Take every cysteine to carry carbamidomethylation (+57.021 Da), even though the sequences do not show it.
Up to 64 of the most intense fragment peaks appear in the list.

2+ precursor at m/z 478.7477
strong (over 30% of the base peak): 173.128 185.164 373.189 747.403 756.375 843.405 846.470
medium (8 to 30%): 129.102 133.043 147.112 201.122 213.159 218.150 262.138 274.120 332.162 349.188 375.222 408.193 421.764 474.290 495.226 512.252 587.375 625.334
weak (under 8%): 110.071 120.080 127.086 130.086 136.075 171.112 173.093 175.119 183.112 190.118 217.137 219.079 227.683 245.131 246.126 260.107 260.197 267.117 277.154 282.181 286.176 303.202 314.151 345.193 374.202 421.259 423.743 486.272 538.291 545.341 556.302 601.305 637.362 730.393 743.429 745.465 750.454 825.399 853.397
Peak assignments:
129.102 → y1-H2O+
130.086 → y1-NH3+
136.075 → imm. Y
147.112 → y1+
173.128 → a2+
183.112 → b2-H2O+
201.122 → b2+
218.150 → y2+
314.151 → b3-H2O+
332.162 → b3+
349.188 → y3+
408.193 → MLY internal
495.226 → y4-NH3+
512.252 → y4+
625.334 → y5+
756.375 → y6+
825.399 → y7-H2O+
843.405 → y7+
Best candidate: ISMLYMAK (99%)
Calculated monoisotopic mass: 955.4871 Da
Mass error: -6.5 ppm
Share of listed intensity explained: 43%
Bond coverage: 7 of 7
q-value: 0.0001
Measured neutral mass: 955.481 Da
Residues the ladder does not order: none

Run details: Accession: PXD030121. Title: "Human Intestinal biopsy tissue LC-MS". This sample is of Homo sapiens origin. Recorded for this sample: material: colon biopsy tissue; clinical group: severe ulcerative colitis; treatment: none (no infliximab history). Proteolysis: trypsin. The fragmentation method was HCD, and the measurements were made on Orbitrap Exploris 480.